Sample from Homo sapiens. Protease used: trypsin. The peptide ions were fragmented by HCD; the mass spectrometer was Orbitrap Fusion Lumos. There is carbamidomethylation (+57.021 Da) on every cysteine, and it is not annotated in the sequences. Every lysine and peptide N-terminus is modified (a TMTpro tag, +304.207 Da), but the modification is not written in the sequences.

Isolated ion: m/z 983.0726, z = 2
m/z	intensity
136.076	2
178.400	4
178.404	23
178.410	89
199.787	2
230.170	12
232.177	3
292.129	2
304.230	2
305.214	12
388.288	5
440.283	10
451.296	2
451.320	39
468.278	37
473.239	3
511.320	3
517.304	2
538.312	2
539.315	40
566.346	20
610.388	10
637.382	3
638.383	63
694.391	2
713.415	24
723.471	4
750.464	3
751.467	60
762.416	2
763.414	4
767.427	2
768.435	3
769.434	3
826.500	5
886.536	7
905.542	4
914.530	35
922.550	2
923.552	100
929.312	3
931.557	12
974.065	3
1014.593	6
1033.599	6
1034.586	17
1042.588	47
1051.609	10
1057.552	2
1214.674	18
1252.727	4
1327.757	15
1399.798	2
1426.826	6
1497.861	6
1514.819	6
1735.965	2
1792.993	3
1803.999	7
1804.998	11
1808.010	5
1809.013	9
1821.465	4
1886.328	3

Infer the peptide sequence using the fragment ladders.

The uncharged mass of the precursor at m/z 983.0726 (2+) is 1964.131 Da.

y ladder from the C-terminus, baseline water + proton = 19.018:
y1 451.320: +432.302 = K(+304.21)
y2 566.346: +115.026 = D
y3 713.415: +147.069 = F
y4 826.500: +113.085 = L/I
y5 923.552: +97.052 = P
y6 1051.609: +128.057 = Q
y7 1214.674: +163.065 = Y
y8 1327.757: +113.083 = L/I
y9 1426.826: +99.069 = V
y10 1497.861: +71.035 = A
Taking the last y ion from MH+ leaves 467.28 = Y with the terminal +304.21

We read the b series from the N-terminus, starting from a proton (1.007):
b1 468.278: +467.271 = Y with the terminal +304.21
b2 539.315: +71.037 = A
b3 638.383: +99.068 = V
b4 751.467: +113.084 = L/I
b5 914.530: +163.063 = Y
b6 1042.588: +128.058 = Q
b8 1252.727: +210.139 = a gap (could be L/I + P, in either order)
b9 1399.798: +147.071 = F
b10 1514.819: +115.021 = D
Mass difference, last b ion to MH+ minus H2O: 432.31 = K(+304.21)

The sequence assigned to this spectrum is YAVLYQPLFDK, and its computed mass is 1964.127 Da. These steps cannot tell L from I.

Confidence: secure, 99%
Peak labels:
451.320,y1
566.346,y2
713.415,y3
826.500,y4
923.552,y5
1051.609,y6
1214.674,y7
1327.757,y8
1426.826,y9
1497.861,y10
468.278,b1
539.315,b2
638.383,b3
751.467,b4
914.530,b5
1042.588,b6
1252.727,b8
1399.798,b9
1514.819,b10
905.542,y5-H2O
1033.599,y6-H2O
1034.586,y6-NH3
517.304,y6-H2O 2+
440.283,a1
511.320,a2
610.388,a3
723.471,a4
886.536,a5
1014.593,a6
974.065,precursor-H2O 2+
292.129,YQ internal
473.239,PLFD internal
136.076,Imm-Y
305.214,tag ion